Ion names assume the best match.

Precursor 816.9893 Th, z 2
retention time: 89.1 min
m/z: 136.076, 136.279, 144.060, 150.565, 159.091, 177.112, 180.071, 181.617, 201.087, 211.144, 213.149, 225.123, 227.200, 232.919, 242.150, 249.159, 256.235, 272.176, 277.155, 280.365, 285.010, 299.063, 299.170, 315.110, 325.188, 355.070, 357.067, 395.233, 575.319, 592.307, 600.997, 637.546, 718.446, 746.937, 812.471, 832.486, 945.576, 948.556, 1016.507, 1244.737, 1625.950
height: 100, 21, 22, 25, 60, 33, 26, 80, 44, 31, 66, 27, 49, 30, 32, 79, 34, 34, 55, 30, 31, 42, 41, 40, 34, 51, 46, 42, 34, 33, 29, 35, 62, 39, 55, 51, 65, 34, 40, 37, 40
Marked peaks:
395.23 y3 +TFK
718.45 y6 +PLI
832.49 y7 +N
945.58 y8 +L
277.16 b2 +YL
575.32 b5 +LNA
249.16 a2
299.17 internal-LNA
325.19 internal-LNP
136.08 imm(Y)
Match: YLLNALLNPLITFK, probability 90%
Mods: none | Monoisotopic mass: 1631.9651 Da | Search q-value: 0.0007 | Protein match: Wolframin (wfs1, Q8IMZ9) | Protein's organism: Drosophila melanogaster

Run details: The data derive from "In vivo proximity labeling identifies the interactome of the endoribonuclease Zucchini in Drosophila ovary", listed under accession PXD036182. Sample organism: Drosophila melanogaster. The sample: material: ovary; extract: streptavidin-enriched biotinylated peptides. Protein cleavage by trypsin. Spectra from Orbitrap Eclipse, fragmentation method HCD.